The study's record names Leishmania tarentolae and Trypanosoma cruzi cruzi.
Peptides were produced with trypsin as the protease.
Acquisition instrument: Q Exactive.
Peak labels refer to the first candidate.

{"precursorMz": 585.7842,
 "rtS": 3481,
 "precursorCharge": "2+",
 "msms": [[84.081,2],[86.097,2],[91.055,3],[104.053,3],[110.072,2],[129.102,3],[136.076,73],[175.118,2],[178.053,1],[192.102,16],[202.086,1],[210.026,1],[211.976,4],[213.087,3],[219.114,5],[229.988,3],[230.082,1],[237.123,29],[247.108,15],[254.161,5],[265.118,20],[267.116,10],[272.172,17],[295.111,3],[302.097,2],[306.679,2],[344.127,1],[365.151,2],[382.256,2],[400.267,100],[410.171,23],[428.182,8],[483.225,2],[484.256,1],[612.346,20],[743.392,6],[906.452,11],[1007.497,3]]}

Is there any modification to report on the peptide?
The answer is no.

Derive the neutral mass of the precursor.
It comes to 1169.554 Da, via (m/z − 1.00728) × 2.

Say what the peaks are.
400.267 → y3 +PRK
612.346 → y5 +PD
306.679 → y5^2+
743.392 → y6 +M
906.452 → y7 +Y
1007.497 → y8 +T
265.118 → b2 +YT
428.182 → b3 +Y
129.102 → y1-18
382.256 → y3-18
247.108 → b2-18
410.171 → b3-18
237.123 → a2
213.087 → internal-PD
254.161 → internal-PR
267.116 → internal-YM-28
295.111 → internal-YM
344.127 → internal-MPD
84.081 → K-17 immonium
104.053 → M immonium
136.076 → Y immonium

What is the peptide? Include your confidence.
- YTYMPDPRK (secure, 99%)

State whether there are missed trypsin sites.
1, located after R8.